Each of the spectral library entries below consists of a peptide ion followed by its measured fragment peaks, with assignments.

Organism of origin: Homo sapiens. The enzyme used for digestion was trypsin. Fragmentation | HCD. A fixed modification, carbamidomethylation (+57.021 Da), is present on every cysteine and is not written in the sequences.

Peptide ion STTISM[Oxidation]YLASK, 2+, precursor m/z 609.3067
101.071|9
116.071|30
120.081|38
129.065|9
129.102|43 (y1-18)
130.086|32 (y1-17)
136.076|10 (Imm-Y)
141.066|19
143.081|27
143.118|9
147.113|41 (y1)
152.034|8
158.092|40
159.092|11
161.038|7
161.092|35 (a2)
169.060|29
169.133|14
171.076|27 (b2-18)
171.149|8
173.129|9
185.165|9
186.087|64
187.144|63
189.087|10 (b2)
201.123|31
204.134|11
215.139|11
217.081|7
226.117|16
228.133|9
234.145|30 (y2)
243.108|26
254.113|31
272.123|68 (b3-18)
305.182|31 (y3)
355.070|11
367.197|8
375.224|11
398.140|7 (internal SM[Oxidation]Y)
418.263|11 (y4)
506.264|25 (y9-18^2+)
532.921|8
543.290|9
581.327|16 (y5)
590.321|9
591.317|42
592.313|10
664.355|7
684.279|10
728.356|10 (y6)
746.455|8
751.395|65 (y7-64)
815.396|100 (y7)
819.858|18
857.472|7
864.480|19 (y8-64)
874.487|9
928.470|31 (y8)
929.487|20
965.529|17 (y9-64)
1029.520|30 (y9)
1030.547|9
1031.560|10
Confidence in the match: near certain, 99%

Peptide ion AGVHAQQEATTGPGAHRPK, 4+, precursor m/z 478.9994
101.072|18 (a2)
102.056|23 (Imm-E)
110.072|40 (Imm-H)
129.066|11 (b2)
129.103|11 (y1-18)
143.082|10
155.082|8 (internal GP)
161.092|12
175.119|9
189.087|15
227.133|8
244.166|17 (y2)
282.648|15 (b6^2+)
284.161|32
291.161|37
302.171|17
338.164|9 (b7-17^2+)
346.677|16 (b7^2+)
365.194|17 (b4)
381.722|55 (y7^2+)
384.230|14
384.731|26
388.688|18
394.172|11
400.267|12 (y3)
402.685|22 (b8-17^2+)
410.233|92 (y8^2+)
411.199|28 (b8^2+)
435.256|10
436.231|16 (b5)
440.237|15
451.751|10 (y9-18^2+)
453.257|10
460.757|81 (y9^2+)
469.766|13
470.490|10
493.252|9 (y14^3+)
502.276|8 (y10-18^2+)
511.281|100 (y10^2+)
537.326|26 (y4)
537.795|23 (y11-18^2+)
541.285|57
546.800|85 (y11^2+)
564.290|45 (b6)
581.316|12
602.316|21 (y12-18^2+)
602.973|12
603.304|18
608.364|10 (y5)
608.978|13
611.322|28 (y12^2+)
614.984|9
654.369|35
655.372|37
657.832|8
665.385|20 (y6)
692.348|41 (b7)
762.438|31 (y7)
767.454|16
768.457|22
819.460|28 (y8)
821.392|22 (b8)
892.430|9 (b9)
920.507|12 (y9)
Confidence in the match: near certain, 99%

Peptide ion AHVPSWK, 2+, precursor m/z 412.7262
101.071|3
110.072|51 (Imm-H)
116.017|4
119.050|5
120.081|8
129.103|23 (y1-18)
130.065|5
130.087|20 (y1-17)
132.082|3
133.044|4
133.061|6
136.076|100
136.087|10
147.044|3
147.113|22 (y1)
158.093|3
159.092|30 (Imm-W)
164.082|3
164.118|3
166.061|14
171.150|3
173.128|4
175.119|13
181.109|19 (a2)
183.113|3
183.150|3
185.092|5 (internal PS)
185.165|3
192.077|25
197.129|4 (internal VP)
209.104|100 (b2)
209.139|19 (internal HV-28)
237.135|12 (internal HV)
246.124|3
246.182|5
255.145|13
272.172|12
284.159|3 (internal VPS)
288.171|3
290.161|4 (b3-18)
292.130|4
297.166|5
299.140|22
308.172|38 (b3)
316.163|3 (y2-17)
333.193|18 (y2)
353.161|8 (internal PSW-18)
362.183|3
371.172|3 (internal PSW)
371.241|11
377.206|16 (y6^2+)
420.225|11 (y3)
442.247|3
481.293|5
482.273|8
499.301|39
517.278|49 (y4)
586.366|4
587.370|7
598.334|4 (y5-18)
612.284|3
616.346|26 (y5)
662.362|26
686.440|8
Confidence in the match: near certain, 99%

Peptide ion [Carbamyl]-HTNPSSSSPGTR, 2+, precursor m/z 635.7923
143.082|7
153.077|23 (a1)
175.119|7 (y1)
181.072|21 (b1)
195.087|4
200.103|3
216.098|3 (internal TN)
221.103|6
239.114|22
240.098|8
247.083|3
255.145|4
257.124|12
264.109|4 (b2-18)
265.093|5
271.140|10
272.171|7
282.120|8 (b2)
288.167|4
290.088|9
291.120|6
307.115|5
309.130|5
317.135|4
335.110|16
335.147|6
353.157|5
359.204|7
361.126|6
368.156|9
378.152|4 (b3-18)
379.136|11 (b3-17)
385.183|4
396.162|5 (b3)
399.198|5
413.214|11 (y4-17)
430.240|14 (y4)
438.215|5 (y9^2+)
478.208|3
517.274|10 (y5)
527.255|3
554.778|5
571.319|17
604.304|5 (y6)
605.283|19
614.288|8
614.326|53
618.766|3
691.338|11 (y7)
725.358|4
742.385|17
778.368|13 (y8)
840.475|4
853.416|6
857.410|6 (y9-18)
870.444|18
875.422|100 (y9)
972.438|4 (y10-17)
981.473|4
989.465|33 (y10)
998.502|15
1090.512|33 (y11)
1100.499|5
1101.487|7
Confidence in the match: near certain, 99%